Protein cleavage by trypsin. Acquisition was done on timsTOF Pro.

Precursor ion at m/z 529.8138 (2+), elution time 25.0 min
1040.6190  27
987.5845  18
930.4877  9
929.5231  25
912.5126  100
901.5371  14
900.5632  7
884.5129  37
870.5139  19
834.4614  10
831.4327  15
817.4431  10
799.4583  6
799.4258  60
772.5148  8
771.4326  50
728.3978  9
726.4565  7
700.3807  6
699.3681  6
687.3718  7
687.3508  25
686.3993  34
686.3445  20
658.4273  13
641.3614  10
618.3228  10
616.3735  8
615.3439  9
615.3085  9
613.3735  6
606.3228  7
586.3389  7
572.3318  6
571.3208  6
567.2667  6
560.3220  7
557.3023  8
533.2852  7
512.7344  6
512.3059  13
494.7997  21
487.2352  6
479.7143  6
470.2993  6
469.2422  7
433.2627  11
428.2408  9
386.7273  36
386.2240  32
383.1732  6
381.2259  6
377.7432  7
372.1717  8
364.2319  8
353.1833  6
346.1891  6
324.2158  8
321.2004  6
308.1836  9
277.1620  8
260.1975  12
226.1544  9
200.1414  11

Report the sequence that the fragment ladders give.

A neutral mass of 1057.613 Da follows from the precursor at m/z 529.8138 with charge 2+.

In the y series, reading runs from the C-terminus and begins at water plus a proton (19.018):
y2 260.1975: +241.1797 = tentatively K + L/I, order unknown
y ion 658.4273: +398.2298 = residues not identified by this step
y ion 900.5632: +242.1359 = tentatively E + L/I, or K + N, order unknown
y ion 987.5845: +87.0213 = S
Interval from the last y ion to the full peptide (MH+): 71.04 = A

Stepping through the b ions from the N-terminus, beginning from a proton (1.007):
b ion 557.3023: +556.2950 = residues not identified by this step
b ion 686.3445: +129.0422 = E
b ion 799.4258: +113.0813 = L/I
b ion 912.5126: +113.0868 = L/I
Between the last b ion and the whole peptide (MH+ - H2O): 128.10 = K

Joining the ladders at b 557.3023 and y 658.4273: 156.10 = R

Result: AS[242.1359 Da]RELLK, incomplete where a mass is shown. Any L could be I.

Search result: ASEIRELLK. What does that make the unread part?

EI accounts for the 242.1359 gap (calc. 242.127).
Its calculated mass is 1057.613 Da, and the precursor gives 1057.613.

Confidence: 99%
Peak assignments: 260.20: y2, 321.20: y5-NH3²⁺, 377.74: y6-NH3²⁺, 557.30: b5, 658.43: y5, 686.34: b6, 771.43: a7, 799.43: b7, 900.56: y7, 912.51: b8, 987.58: y8